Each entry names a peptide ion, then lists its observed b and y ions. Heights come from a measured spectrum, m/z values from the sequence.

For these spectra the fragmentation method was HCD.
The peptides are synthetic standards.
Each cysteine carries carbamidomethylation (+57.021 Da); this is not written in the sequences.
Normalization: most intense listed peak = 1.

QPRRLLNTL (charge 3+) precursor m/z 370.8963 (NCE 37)
> 439.770 1.00 [b7²⁺]
> 132.102 0.84 [y1]
> 269.664 0.63 [b4²⁺]
> 382.748 0.59 [b6²⁺]
> 326.206 0.31 [b5²⁺]
> 365.235 0.30 [y6²⁺]
> 233.150 0.17 [y2]
> 460.277 0.12 [y4]
> 729.462 0.07 [y6]
> 764.489 0.05 [b6]
> 538.321 0.05 [b4]
> 490.293 0.03 [b8²⁺]
> 651.405 0.03 [b5]
> 491.811 0.02 [y8²⁺]
> 878.532 0.02 [b7]

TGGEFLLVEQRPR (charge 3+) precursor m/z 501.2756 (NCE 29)
> 700.886 1.00 [y12²⁺]
> 672.375 0.98 [y11²⁺]
> 579.343 0.86 [y9²⁺]
> 505.809 0.51 [y8²⁺]
> 159.076 0.47 [b2]
> 449.267 0.35 [y7²⁺]
> 643.864 0.24 [y10²⁺]
> 216.098 0.18 [b3]
> 392.725 0.12 [y6²⁺]
> 345.140 0.11 [b4]
> 278.669 0.10 [y4²⁺]
> 556.331 0.05 [y4]
> 272.172 0.04 [y2]
> 343.191 0.04 [y5²⁺]
> 175.119 0.02 [y1]
> 492.209 0.02 [b5]
> 685.374 0.02 [y5]
> 784.442 0.01 [y6]
> 605.293 0.01 [b6]
> 897.526 0.01 [y7]
> 428.273 0.01 [y3]
> 664.354 0.01 [b12²⁺]
> 718.377 0.01 [b7]
> 1010.611 0.01 [y8]
> 214.640 0.01 [y3²⁺]

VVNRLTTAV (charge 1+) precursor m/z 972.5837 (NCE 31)
> 873.515 1.00 [y8]
> 469.288 0.26 [b4]
> 855.505 0.14 [b8]
> 683.420 0.07 [b6]
> 582.372 0.05 [b5]
> 784.468 0.05 [b7]
> 313.187 0.04 [b3]
> 660.404 0.04 [y6]

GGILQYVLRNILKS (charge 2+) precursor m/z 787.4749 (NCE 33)
> 228.134 1.00 [b3]
> 1000.594 0.74 [b9]
> 1105.673 0.70 [y9]
> 234.145 0.58 [y2]
> 1340.805 0.56 [b12]
> 1227.721 0.39 [b11]
> 942.609 0.37 [y8]
> 341.218 0.34 [b4]
> 1233.731 0.33 [y10]
> 1114.637 0.32 [b10]
> 730.453 0.24 [y12²⁺]
> 730.457 0.24 [y6]
> 614.364 0.20 [b11²⁺]
> 500.801 0.16 [b9²⁺]
> 557.822 0.16 [b10²⁺]
> 843.541 0.15 [y7]
> 673.911 0.14 [y11²⁺]
> 731.409 0.13 [b7]
> 347.229 0.12 [y3]
> 106.050 0.09 [y1]

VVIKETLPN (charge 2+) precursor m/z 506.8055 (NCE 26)
> 230.114 1.00 [y2]
> 783.497 0.59 [b7]
> 133.061 0.34 [y1]
> 814.467 0.32 [y7]
> 199.144 0.23 [b2]
> 670.413 0.15 [b6]
> 701.383 0.08 [y6]
> 569.366 0.04 [b5]
> 913.535 0.04 [y8]
> 343.198 0.03 [y3]
> 312.228 0.02 [b3]
> 457.271 0.01 [y8²⁺]
> 392.252 0.01 [b7²⁺]
> 440.323 0.01 [b4]
> 440.779 0.01 [b8²⁺]
> 573.288 0.01 [y5]
> 335.710 0.01 [b6²⁺]

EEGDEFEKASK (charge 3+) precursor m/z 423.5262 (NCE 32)
> 505.743 1.00 [y9²⁺]
> 709.388 0.37 [y6]
> 147.113 0.36 [y1]
> 355.198 0.33 [y6²⁺]
> 562.320 0.30 [y5]
> 477.232 0.28 [y8²⁺]
> 305.182 0.28 [y3]
> 419.719 0.26 [y7²⁺]
> 433.277 0.23 [y4]
> 570.264 0.14 [y10²⁺]
> 234.145 0.13 [y2]
> 838.430 0.12 [y7]
> 217.142 0.07 [y4²⁺]
> 259.092 0.05 [b2]

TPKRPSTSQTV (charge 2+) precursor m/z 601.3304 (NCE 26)
> 542.791 1.00 [b10²⁺]
> 492.267 0.67 [b9²⁺]
> 983.527 0.28 [b9]
> 219.134 0.26 [y2]
> 550.807 0.22 [y10²⁺]
> 502.280 0.20 [y9²⁺]
> 719.357 0.15 [y7]
> 1003.553 0.11 [y9]
> 875.458 0.10 [y8]
> 483.304 0.09 [b4]
> 199.108 0.05 [b2]

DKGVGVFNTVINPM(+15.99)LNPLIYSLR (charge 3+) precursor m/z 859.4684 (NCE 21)
> 666.871 1.00 [y11²⁺]
> 861.519 0.40 [y7]
> 1244.663 0.27 [b12]
> 723.892 0.20 [y12²⁺]
> 975.562 0.18 [y8]
> 538.298 0.15 [y4]
> 858.443 0.14 [b16²⁺]
> 1332.734 0.14 [y11]
> 1130.620 0.11 [b11]
> 431.263 0.10 [y7²⁺]
> 1017.536 0.09 [b10]
> 744.879 0.09 [b14²⁺]
> 801.421 0.08 [b15²⁺]
> 556.309 0.07 [b6]
> 1088.646 0.07 [y9]
> 622.835 0.07 [b12²⁺]
> 651.382 0.06 [y5]
> 375.235 0.05 [y3]
> 565.814 0.04 [b11²⁺]
> 509.272 0.04 [b10²⁺]
> 780.434 0.04 [y13²⁺]
> 1446.777 0.04 [y12]
> 918.468 0.04 [b9]
> 488.285 0.04 [y8²⁺]
> 671.362 0.03 [b13²⁺]
> 703.377 0.03 [b7]
> 400.219 0.03 [b4]
> 459.738 0.02 [b9²⁺]
> 1020.053 0.02 [b19²⁺]
> 817.420 0.02 [b8]
> 1011.048 0.02 [y17²⁺]
> 175.119 0.02 [y1]
> 764.466 0.02 [y6]
> 1235.682 0.01 [y10]
> 963.511 0.01 [b18²⁺]
> 829.969 0.01 [y14²⁺]
> 1559.861 0.01 [y13]
> 288.203 0.01 [y2]
> 906.969 0.01 [b17²⁺]
> 1167.138 0.01 [y21²⁺]
> 1715.879 0.01 [b16]
> 1488.752 0.01 [b14]
> 544.827 0.01 [y9²⁺]
> 937.514 0.01 [y16²⁺]

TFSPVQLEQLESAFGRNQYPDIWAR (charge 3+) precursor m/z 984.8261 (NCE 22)
> 902.462 1.00 [b8]
> 249.123 0.24 [b2]
> 1309.161 0.22 [y22²⁺]
> 1147.066 0.17 [b20²⁺]
> 1147.072 0.17 [y19²⁺]
> 1352.677 0.16 [y23²⁺]
> 336.155 0.15 [b3]
> 1090.530 0.14 [y18²⁺]
> 1211.101 0.11 [y20²⁺]
> 905.437 0.07 [y15²⁺]
> 1026.008 0.06 [y17²⁺]
> 840.916 0.06 [y14²⁺]
> 961.979 0.04 [y16²⁺]
> 757.399 0.04 [y6]
> 660.335 0.04 [b6]
> 660.346 0.04 [y5]
> 761.881 0.04 [y12²⁺]
> 532.277 0.04 [b5]
> 1261.122 0.04 [b22²⁺]
> 1260.635 0.04 [y21²⁺]
> 688.347 0.04 [y11²⁺]
> 773.419 0.03 [b7]
> 545.319 0.03 [y4]
> 797.400 0.02 [y13²⁺]
> 920.462 0.02 [y7]
> 1017.008 0.01 [b18²⁺]
> 433.208 0.01 [b4]
> 432.235 0.01 [y3]
> 1272.647 0.01 [b11]
> 175.119 0.01 [y1]
> 1143.604 0.01 [b10]
> 1098.540 0.01 [b19²⁺]
> 659.836 0.01 [y10²⁺]

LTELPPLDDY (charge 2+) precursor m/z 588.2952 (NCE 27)
> 719.325 1.00 [y6]
> 182.081 0.62 [y1]
> 344.182 0.36 [b3]
> 622.272 0.22 [y5]
> 764.455 0.18 [b7]
> 297.108 0.17 [y2]
> 457.266 0.15 [b4]
> 215.139 0.13 [b2]
> 994.509 0.06 [b9]
> 554.318 0.06 [b5]

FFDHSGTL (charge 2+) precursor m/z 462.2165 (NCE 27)
> 629.289 1.00 [y6]
> 776.357 0.92 [y7]
> 132.102 0.87 [y1]
> 792.331 0.86 [b7]
> 691.283 0.29 [b6]
> 233.150 0.22 [y2]
> 295.144 0.18 [b2]
> 514.262 0.15 [y5]
> 396.669 0.11 [b7²⁺]
> 547.230 0.11 [b4]
> 634.262 0.11 [b5]
> 346.145 0.03 [b6²⁺]
> 377.203 0.03 [y4]
> 410.171 0.02 [b3]
> 388.682 0.02 [y7²⁺]
> 290.171 0.01 [y3]
> 317.635 0.01 [b5²⁺]